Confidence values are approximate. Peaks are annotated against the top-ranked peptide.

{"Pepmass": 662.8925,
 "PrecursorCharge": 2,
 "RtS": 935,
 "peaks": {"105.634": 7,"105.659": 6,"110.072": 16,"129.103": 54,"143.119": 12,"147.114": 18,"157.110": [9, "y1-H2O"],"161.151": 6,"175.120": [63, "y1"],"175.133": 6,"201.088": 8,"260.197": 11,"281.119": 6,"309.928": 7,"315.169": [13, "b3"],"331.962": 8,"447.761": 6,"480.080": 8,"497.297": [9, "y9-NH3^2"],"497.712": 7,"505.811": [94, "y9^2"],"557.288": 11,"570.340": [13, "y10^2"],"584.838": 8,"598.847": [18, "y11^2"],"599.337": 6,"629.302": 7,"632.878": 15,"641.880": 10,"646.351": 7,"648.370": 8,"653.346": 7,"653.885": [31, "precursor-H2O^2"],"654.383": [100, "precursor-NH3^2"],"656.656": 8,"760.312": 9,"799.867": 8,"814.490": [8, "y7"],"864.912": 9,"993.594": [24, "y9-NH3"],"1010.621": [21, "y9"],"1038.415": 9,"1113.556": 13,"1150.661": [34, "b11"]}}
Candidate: KGEPVAIGRLER
Match confidence: high
Modified residues: none | Molecular formula: C57H101N19O17 | Calculated monoisotopic mass: 1323.7623 Da | Precursor mass error: +6.2 ppm | Intensity explained: 58% | Bond coverage: 5 of 11 | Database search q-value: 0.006 | Neutral mass: 1323.770 Da | Stretches of unproven order: P4-V5, A6-E11

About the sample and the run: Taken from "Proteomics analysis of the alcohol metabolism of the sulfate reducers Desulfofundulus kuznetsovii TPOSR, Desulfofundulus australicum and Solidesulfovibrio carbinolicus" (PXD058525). Experimental condition: material: cells; genotype: wild type; treatment: electron donor: methanol; dose: 20 mM; medium: sulfate basal medium with cobalt and vitamin B12; time: mid-exponential phase. The protease used was trypsin. Instrument and fragmentation method: Orbitrap Exploris 480, HCD.